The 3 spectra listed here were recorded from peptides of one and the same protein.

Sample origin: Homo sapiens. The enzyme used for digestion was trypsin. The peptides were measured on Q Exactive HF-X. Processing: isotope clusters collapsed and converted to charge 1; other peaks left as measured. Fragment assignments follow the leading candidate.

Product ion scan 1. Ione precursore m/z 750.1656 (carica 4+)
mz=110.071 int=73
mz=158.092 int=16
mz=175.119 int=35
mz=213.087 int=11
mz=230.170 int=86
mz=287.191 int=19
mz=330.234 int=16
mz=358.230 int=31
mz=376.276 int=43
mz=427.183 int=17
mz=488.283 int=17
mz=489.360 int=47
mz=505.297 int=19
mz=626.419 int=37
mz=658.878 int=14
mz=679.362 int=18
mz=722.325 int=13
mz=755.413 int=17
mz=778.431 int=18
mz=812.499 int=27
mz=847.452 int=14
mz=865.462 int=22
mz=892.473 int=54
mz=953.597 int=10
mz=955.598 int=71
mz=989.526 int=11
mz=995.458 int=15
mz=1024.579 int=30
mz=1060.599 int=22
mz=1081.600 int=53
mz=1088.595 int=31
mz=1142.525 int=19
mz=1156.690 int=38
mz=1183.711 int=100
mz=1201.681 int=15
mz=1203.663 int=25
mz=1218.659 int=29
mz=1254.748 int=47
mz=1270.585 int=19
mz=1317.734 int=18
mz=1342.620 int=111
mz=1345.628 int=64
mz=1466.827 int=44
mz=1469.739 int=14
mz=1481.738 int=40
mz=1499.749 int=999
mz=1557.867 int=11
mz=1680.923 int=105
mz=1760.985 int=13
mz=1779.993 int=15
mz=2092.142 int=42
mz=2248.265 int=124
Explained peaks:
110.071 immonium H
230.170 whole tag
287.191 b1
376.276 y1
427.183 internal PDVD
489.360 y2
626.419 y3
812.499 y4
955.598 b5
1024.579 y6
1081.600 y7
1183.711 b7
1218.659 y8
1254.748 b8
1317.734 y9
1466.827 b10
1680.923 b12
1779.993 b13
Matches:
1. [TMT6plex]-GPK[TMT6plex]VDIDAPDVDVHGPDWHLK[TMT6plex] | almost certain

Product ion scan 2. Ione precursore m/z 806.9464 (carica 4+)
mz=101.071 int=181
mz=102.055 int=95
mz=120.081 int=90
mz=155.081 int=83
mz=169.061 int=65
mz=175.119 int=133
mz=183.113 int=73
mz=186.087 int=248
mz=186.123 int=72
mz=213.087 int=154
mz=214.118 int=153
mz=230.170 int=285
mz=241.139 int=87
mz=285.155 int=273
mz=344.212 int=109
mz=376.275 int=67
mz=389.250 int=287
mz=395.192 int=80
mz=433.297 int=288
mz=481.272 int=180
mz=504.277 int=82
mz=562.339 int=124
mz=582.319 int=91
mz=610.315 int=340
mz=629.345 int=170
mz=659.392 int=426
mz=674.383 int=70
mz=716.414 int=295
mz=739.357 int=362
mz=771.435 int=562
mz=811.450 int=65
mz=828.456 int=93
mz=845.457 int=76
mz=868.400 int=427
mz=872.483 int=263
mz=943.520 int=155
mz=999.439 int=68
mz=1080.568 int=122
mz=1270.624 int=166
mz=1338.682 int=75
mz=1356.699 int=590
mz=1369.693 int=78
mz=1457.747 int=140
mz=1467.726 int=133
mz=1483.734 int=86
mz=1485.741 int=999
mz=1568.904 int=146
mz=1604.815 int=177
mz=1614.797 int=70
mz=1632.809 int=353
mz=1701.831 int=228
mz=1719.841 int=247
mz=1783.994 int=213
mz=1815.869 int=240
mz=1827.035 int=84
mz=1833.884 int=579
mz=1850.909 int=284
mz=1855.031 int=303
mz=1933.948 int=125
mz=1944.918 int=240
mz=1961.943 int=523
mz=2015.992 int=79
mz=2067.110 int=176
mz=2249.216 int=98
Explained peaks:
102.055 immonium E
230.170 whole tag
376.275 y1
433.297 y2
562.339 y3
629.345 b4
659.392 y4
716.414 y5
811.450 b6-H2O
828.456 y20+++
845.457 y6
1568.904 b11
1783.994 b13
1827.035 a14
1855.031 b14
2067.110 b16
2249.216 b18-H2O
Matches:
1. [TMT6plex]-ANVDISAPK[TMT6plex]VDTNAPDLSLEGPEGK[TMT6plex] | almost certain

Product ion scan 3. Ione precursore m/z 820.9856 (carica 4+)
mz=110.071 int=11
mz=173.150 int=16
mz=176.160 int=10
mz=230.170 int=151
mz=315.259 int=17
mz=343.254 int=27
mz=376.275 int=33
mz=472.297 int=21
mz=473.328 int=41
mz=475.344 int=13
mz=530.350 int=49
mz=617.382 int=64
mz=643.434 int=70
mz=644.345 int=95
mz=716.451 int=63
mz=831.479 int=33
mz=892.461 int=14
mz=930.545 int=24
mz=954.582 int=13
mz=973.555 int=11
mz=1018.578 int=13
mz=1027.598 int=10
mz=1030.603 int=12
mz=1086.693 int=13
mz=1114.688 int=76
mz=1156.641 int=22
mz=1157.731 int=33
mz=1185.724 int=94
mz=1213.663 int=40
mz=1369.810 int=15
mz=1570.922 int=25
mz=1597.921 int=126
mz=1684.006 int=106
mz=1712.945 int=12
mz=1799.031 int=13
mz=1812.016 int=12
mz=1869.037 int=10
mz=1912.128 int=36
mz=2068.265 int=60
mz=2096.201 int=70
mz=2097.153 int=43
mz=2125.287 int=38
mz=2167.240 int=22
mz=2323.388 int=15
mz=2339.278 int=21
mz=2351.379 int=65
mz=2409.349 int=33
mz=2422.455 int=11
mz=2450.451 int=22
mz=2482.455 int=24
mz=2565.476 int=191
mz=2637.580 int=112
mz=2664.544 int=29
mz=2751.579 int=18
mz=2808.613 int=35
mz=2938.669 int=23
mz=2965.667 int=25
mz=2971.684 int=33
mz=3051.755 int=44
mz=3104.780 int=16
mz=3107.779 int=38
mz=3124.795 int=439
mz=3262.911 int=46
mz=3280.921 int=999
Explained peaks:
230.170 whole tag
315.259 a1
343.254 b1
376.275 y1
472.297 b2
473.328 y2
530.350 y3
617.382 y4
644.345 b4
716.451 y5
831.479 y6
930.545 y7
1086.693 a6
1114.688 b6
1156.641 y9
1157.731 a7
1185.724 b7
1213.663 y10
1369.810 b9
1570.922 y11
1597.921 b11
1684.006 y12
1799.031 y13
1912.128 y14
2068.265 b13
2096.201 y16
2125.287 b14
2167.240 y17
2323.388 a16
2351.379 b16
2422.455 a17
2450.451 b17
2565.476 b18
2637.580 y19
2664.544 b19
2751.579 b20
2808.613 b21
2938.669 y22
3280.921 p
Matches:
1. [TMT6plex]-LEGDIK[TMT6plex]APSLDIK[TMT6plex]GPEVDVSGPK[TMT6plex] | almost certain

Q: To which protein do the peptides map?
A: Neuroblast differentiation-associated protein AHNAK (AHNAK, Q09666).